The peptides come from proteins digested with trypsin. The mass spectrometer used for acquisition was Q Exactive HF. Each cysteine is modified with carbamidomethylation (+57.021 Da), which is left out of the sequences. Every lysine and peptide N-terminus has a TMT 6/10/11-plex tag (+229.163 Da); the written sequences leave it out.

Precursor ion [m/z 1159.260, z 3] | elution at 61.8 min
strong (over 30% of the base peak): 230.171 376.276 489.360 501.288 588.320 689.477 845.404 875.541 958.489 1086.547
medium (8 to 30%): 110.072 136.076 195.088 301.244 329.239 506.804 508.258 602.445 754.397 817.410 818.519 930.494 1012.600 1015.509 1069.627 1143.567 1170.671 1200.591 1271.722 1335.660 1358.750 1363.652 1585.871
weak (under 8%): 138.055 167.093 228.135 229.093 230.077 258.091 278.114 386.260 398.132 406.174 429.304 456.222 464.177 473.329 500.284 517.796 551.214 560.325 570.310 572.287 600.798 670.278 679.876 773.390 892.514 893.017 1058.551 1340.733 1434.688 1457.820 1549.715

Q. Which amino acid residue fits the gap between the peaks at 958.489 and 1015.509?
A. Gap: 57.020 | Match: glycine (G) | Residue mass: 57.021

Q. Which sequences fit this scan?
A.
1) VGDSPCIGAGGYADNNLGAVSTTGHGESILK [99%]

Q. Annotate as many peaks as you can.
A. 376.276 y1+ +K, 489.360 y2+ +L, 602.445 y3+ +I, 689.477 y4+ +S, 818.519 y5+ +E, 875.541 y6+ +G, 1012.600 y7+ +H, 506.804 y7++, 1069.627 y8+ +G, 1170.671 y9+ +T, 1271.722 y10+ +T, 1358.750 y11+ +S, 679.876 y11++, 1457.820 y12+ +V, 1585.871 y14+ +GA, 329.239 b1+ +V, 386.260 b2+ +G, 501.288 b3+ +D, 588.320 b4+ +S, 845.404 b6+ +PC, 958.489 b7+ +I, 1015.509 b8+ +G, 1086.547 b9+ +A, 1143.567 b10+ +G, 1200.591 b11+ +G, 1363.652 b12+ +Y, 1434.688 b13+ +A, 1549.715 b14+ +D, 1340.733 y11-H2O+, 570.310 b4-H2O+, 301.244 a1+, 560.325 a4+, 817.410 a6+, 930.494 a7+, 1058.551 a9+, 1335.660 a12+, 167.093 int(GH-CO), 195.088 int(GH), 228.135 int(NL), 229.093 int(NN), 230.077 int(DN), 258.091 int(PC), 278.114 int(GGY), 464.177 int(YADN), 110.072 H immonium, 136.076 Y immonium, 230.171 tag ion

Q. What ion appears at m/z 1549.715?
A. The peak at m/z 1549.715 is b14+: the first 14 residues (VGDSPCIGAGGYAD), charge 1+.

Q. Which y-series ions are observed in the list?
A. y1, y2, y3, y4, y5, y6, y7, y8, y9, y10, y11, y12 and y14.